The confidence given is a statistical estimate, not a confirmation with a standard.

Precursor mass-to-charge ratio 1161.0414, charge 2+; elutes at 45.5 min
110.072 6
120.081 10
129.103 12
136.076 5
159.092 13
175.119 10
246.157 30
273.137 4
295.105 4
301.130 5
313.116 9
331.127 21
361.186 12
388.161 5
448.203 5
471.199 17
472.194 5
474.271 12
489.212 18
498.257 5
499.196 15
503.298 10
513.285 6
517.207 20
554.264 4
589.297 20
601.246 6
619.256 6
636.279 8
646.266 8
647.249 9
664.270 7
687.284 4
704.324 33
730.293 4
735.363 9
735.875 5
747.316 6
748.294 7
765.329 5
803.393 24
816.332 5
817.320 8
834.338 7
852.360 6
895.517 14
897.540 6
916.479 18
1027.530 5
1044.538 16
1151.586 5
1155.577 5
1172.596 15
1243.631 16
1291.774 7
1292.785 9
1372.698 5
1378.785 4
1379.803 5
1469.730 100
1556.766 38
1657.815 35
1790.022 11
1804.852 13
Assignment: ESNWFTSPEAQQLVDDIDAR
Certainty: 99%
PTMs: none | Mass error: +3.2 ppm | Bonds covered: 16 of 19 | Species: Nitratidesulfovibrio vulgaris | Neutral mass: 2320.068 Da
Assignments:
ion	m/z
y1	175.119
y2	246.157
y3	361.186
y4	474.271
y5	589.297
y6	704.324
y7	803.393
y8	916.479
y9	1044.538
y10	1172.596
y11	1243.631
y13	1469.730
y13++	735.363
y14	1556.766
y15	1657.815
b3	331.127
b4	517.207
b5	664.270
b6	765.329
b7	852.360
y10-NH3	1155.577
b3-H2O	313.116
b4-H2O	499.196
b5-H2O	646.266
b5-NH3	647.249
b6-H2O	747.316
b6-NH3	748.294
a4	489.212
a5	636.279
internal NW-CO	273.137
internal NW	301.130
internal SNW	388.161
internal NWF	448.203
immonium F	120.081
immonium W	159.092

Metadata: Species in the dataset: Nitratidesulfovibrio vulgaris str. Hildenborough and Methanococcus maripaludis S2. Experimental condition: material: whole cells; medium: CCMA medium, anaerobic, 37 °C; time: stationary phase. Cleaved with trypsin. Precursors were fragmented using HCD; instrument: Orbitrap Exploris 480.